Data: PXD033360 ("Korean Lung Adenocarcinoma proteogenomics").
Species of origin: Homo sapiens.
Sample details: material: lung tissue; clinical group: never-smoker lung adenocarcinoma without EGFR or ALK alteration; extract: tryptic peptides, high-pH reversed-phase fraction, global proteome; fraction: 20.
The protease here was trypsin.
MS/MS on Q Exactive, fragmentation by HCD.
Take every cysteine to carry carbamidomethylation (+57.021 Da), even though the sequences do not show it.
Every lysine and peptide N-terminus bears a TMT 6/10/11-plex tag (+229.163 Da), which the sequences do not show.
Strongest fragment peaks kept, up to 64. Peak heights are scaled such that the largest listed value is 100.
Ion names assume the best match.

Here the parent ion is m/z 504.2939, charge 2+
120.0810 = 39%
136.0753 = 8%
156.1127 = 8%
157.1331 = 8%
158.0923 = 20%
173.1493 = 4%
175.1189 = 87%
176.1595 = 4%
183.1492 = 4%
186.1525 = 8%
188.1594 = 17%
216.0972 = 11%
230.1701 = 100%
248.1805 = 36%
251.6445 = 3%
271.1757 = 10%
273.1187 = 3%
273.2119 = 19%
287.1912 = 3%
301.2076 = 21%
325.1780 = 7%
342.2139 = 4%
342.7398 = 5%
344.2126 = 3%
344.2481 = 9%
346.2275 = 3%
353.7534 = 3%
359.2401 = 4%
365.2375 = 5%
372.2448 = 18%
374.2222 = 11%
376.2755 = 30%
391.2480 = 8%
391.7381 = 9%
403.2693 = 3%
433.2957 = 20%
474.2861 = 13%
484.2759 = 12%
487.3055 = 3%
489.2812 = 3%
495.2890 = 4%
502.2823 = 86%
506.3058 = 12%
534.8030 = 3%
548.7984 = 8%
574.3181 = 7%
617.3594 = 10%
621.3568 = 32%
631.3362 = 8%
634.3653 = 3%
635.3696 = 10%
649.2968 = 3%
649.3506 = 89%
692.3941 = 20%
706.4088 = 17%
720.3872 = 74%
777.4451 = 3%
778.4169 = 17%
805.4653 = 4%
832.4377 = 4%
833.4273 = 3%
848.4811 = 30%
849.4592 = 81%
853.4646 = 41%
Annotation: 230.1701 cleaved tag, 649.3506 b4, 175.1189 y1, 502.2823 b3, 720.3872 b5, 120.0810 imm. F, 621.3568 a4, 692.3941 a5, 158.0923 y1-NH3, 474.2861 a3, 506.3058 y4, 484.2759 b3-H2O, 374.2222 b2, 216.0972 internal SQ, 271.1757 y2-NH3, 631.3362 b4-H2O, 495.2890 precursor-H2O²⁺, 342.2139 y3-NH3, 359.2401 y3, 346.2275 a2, 489.2812 y4-NH3, 634.3653 y5, 287.1912 b1
Hits:
#1 GSQFAIR - confident, 99%
Modified residues: only the fixed ones | Monoisotopic mass: 1006.5763 Da | Error: -3.0 ppm | Observed mass: 1006.573 Da | Residues whose order the peaks leave open: none